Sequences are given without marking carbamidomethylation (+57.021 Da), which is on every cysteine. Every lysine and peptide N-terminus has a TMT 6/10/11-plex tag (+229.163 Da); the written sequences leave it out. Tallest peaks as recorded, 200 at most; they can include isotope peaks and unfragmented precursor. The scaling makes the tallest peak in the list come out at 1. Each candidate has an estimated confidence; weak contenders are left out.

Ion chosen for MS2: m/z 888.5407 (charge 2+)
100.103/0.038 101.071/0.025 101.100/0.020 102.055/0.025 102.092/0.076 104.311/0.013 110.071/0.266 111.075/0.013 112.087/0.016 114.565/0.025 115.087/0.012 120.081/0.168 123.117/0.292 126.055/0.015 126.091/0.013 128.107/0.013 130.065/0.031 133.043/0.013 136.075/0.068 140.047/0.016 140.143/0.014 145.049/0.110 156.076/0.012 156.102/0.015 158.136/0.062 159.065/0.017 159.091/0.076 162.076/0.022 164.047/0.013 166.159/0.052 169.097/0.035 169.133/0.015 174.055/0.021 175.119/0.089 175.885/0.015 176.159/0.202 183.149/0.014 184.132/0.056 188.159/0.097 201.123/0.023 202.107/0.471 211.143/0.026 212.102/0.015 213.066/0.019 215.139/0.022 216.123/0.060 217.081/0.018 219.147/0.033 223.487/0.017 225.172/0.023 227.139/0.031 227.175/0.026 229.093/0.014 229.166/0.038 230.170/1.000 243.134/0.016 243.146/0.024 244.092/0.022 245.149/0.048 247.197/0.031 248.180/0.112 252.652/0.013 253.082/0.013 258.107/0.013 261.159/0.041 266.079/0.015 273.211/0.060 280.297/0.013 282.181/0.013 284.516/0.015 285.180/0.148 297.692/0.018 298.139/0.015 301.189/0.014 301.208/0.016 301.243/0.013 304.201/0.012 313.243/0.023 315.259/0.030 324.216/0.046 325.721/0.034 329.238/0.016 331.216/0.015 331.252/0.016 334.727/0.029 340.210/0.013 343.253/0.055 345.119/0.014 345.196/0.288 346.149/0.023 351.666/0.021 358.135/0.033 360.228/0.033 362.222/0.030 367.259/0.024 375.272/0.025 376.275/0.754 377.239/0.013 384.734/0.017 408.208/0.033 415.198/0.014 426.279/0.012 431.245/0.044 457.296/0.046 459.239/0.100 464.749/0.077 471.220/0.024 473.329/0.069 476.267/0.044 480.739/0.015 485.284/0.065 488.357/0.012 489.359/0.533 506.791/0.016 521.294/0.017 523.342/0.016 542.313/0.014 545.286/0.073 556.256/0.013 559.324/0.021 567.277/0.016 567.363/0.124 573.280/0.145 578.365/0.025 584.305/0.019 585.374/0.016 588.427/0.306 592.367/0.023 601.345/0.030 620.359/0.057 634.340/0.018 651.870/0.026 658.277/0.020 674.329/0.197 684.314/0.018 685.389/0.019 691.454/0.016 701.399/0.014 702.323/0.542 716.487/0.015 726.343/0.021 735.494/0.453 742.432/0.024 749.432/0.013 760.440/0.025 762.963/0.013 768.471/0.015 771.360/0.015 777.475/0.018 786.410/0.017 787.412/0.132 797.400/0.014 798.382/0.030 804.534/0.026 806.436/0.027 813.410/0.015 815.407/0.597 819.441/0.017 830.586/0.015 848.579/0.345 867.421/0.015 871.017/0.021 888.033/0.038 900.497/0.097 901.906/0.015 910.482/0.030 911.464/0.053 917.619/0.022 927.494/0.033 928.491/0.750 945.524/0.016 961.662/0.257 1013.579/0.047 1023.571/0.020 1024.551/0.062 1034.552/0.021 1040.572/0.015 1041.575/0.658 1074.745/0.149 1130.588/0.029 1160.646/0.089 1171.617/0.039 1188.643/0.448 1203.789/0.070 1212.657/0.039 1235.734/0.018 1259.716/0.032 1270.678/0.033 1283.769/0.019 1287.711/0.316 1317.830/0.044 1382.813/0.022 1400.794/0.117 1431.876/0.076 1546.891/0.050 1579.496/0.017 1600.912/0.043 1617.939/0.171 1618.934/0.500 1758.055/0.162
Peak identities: imm(E) (102.06), imm(F) (120.08), internal-EL-CO (215.14), internal-LL (227.18), internal-NN (229.09), tag ion (230.17), internal-EL (243.13), internal-NE (244.09), internal-LF (261.16), b(1) (345.20), internal-NNE (358.14), internal-LFV (360.23), y(1) (376.28), a(2) (431.25), b(2) (459.24), internal-NNEL (471.22), y(2) (489.36), a(3) (545.29), b(3)-NH3 (556.26), b(3) (573.28), y(3) (588.43), a(4) (674.33), b(4)-H2O (684.31), b(4) (702.32), y(4) (735.49), a(5) (787.41), b(5)-H2O (797.40), b(5)-NH3 (798.38), b(5) (815.41), y(5) (848.58), a(6) (900.50), b(6)-H2O (910.48), b(6)-NH3 (911.46), b(6) (928.49), y(6) (961.66), a(7) (1013.58), b(7)-H2O (1023.57), b(7)-NH3 (1024.55), b(7) (1041.58), y(7) (1074.75), a(8) (1160.65), b(8)-NH3 (1171.62), b(8) (1188.64), y(8) (1203.79), a(9) (1259.72), b(9)-NH3 (1270.68), b(9) (1287.71), y(9) (1317.83), b(10) (1400.79), y(10) (1431.88)
First choice: DNNELLLFVLK (0.99)
Modified residues: only the fixed ones; Elemental formula: C77[13C]8H140N16[15N]2O22; Calculated mass: 1775.0599 Da; Precursor mass error: +3.9 ppm; Share of listed intensity explained: 60%; Neutral mass: 1775.067 Da

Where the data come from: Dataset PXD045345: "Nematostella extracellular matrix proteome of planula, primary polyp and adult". Species of origin: Nematostella vectensis. Sample conditions: material: decellularized mesoglea (extracellular matrix). The digestion used trypsin. MS/MS acquired on Q Exactive.